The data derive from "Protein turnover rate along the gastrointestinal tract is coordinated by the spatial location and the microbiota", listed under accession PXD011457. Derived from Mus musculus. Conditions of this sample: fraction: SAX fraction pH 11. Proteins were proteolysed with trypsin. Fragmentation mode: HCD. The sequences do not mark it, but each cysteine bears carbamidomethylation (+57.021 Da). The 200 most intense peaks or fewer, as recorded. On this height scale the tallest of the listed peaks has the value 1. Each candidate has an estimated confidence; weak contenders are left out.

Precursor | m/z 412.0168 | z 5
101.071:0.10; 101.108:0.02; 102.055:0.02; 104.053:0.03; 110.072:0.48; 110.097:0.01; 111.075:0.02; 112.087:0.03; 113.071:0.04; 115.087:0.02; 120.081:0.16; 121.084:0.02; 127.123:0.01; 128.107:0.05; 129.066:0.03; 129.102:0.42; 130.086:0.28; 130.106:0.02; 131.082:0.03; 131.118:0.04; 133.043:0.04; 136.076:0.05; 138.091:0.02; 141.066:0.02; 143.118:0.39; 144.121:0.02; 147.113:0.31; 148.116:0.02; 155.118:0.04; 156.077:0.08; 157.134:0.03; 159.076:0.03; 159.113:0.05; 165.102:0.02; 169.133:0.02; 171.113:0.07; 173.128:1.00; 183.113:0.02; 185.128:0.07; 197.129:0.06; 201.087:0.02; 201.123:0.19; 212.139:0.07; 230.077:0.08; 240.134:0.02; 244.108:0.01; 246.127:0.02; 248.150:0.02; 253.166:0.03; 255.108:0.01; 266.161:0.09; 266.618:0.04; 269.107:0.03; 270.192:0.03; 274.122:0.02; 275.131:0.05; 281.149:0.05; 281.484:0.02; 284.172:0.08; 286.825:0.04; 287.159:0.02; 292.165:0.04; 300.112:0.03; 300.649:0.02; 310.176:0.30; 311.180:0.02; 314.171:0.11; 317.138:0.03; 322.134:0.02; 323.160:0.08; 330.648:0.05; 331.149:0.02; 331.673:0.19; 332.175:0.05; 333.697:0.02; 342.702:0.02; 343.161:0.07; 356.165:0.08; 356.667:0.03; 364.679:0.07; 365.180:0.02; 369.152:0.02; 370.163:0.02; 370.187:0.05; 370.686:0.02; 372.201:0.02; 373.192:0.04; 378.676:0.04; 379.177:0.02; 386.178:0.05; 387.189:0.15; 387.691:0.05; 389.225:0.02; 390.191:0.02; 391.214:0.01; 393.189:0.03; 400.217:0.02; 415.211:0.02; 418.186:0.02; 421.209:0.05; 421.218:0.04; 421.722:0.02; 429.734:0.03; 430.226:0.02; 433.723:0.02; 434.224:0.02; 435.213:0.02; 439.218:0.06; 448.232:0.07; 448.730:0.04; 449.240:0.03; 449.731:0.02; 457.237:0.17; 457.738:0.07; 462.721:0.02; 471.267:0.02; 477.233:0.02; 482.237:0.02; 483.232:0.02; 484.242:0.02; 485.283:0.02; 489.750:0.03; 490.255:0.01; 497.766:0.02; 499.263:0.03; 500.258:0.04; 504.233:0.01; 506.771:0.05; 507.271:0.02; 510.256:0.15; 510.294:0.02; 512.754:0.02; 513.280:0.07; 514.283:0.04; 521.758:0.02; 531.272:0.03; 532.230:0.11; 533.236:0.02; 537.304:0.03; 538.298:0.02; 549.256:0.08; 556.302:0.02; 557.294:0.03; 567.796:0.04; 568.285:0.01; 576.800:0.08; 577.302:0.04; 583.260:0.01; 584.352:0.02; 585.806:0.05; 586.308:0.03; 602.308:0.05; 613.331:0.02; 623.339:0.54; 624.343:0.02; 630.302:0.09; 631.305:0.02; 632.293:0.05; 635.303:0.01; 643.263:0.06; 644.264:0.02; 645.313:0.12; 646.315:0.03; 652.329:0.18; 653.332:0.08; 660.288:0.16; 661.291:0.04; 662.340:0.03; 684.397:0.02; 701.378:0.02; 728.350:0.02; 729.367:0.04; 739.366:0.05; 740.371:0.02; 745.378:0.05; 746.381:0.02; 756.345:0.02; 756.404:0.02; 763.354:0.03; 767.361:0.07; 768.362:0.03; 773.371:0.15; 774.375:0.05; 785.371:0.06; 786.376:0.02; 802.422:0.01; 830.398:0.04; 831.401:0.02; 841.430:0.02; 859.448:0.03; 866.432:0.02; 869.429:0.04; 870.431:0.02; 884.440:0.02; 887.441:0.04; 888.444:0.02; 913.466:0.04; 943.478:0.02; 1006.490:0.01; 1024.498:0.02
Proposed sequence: LCRTNQIGTVNDRLMHK, probability 0.99
PTMs: only the fixed ones | Mass error: +0.5 ppm | Explained intensity: 36% | Backbone bonds with an ion: 15 of 16 | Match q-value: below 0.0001 | From protein: IST1 homolog (Ist1, Q9CX00) | Protein positions: 135-151 | Taxon: Mus musculus | Residues whose order the peaks leave open: L1-C2
What each peak is: 101.071 is Imm-Q, 101.108 is Imm-K, 104.053 is Imm-M, 110.072 is Imm-H, 111.075 is Imm-H 13C, 112.087 is Imm-R-17, 129.102 is y1-18, 130.086 is y1-17, 130.106 is y1-18 13C, 133.043 is Imm-C(cam), 147.113 is y1, 148.116 is y1 13C, 246.127 is a2, 266.161 is y2-18, 274.122 is b2, 284.172 is y2, 323.160 is b5^2, 342.702 is y5^2, 372.201 is internal RTN, 378.676 is b6-17^2, 379.177 is b6-17^2 13C, 386.178 is internal NDR, 387.189 is b6^2, 387.691 is b6^2 13C, 391.214 is y6-18^2, 400.217 is y6^2, 415.211 is y3, 418.186 is internal CRT, 430.226 is b3, 435.213 is b7-17^2, 448.232 is y7-18^2, 448.730 is y7-18^2 13C, 457.237 is y7^2, 457.738 is y7^2 13C, 497.766 is y8-18^2, 499.263 is internal NDRL, 500.258 is internal RTNQ, 506.771 is y8^2, 507.271 is y8^2 13C, 510.256 is b13^3, 531.272 is b4, 532.230 is internal CRTN, 533.236 is internal CRTN 13C, 557.294 is y9^2, 576.800 is y10-18^2, 577.302 is y10-18^2 13C, 585.806 is y10^2, 586.308 is y10^2 13C, 645.313 is b5, 646.315 is b5 13C, 684.397 is y5, 745.378 is a6, 746.381 is a6 13C, 756.345 is b6-17, 773.371 is b6, 774.375 is b6 13C, 869.429 is b7-17, 870.431 is b7-17 13C, 913.466 is y7, 943.478 is b8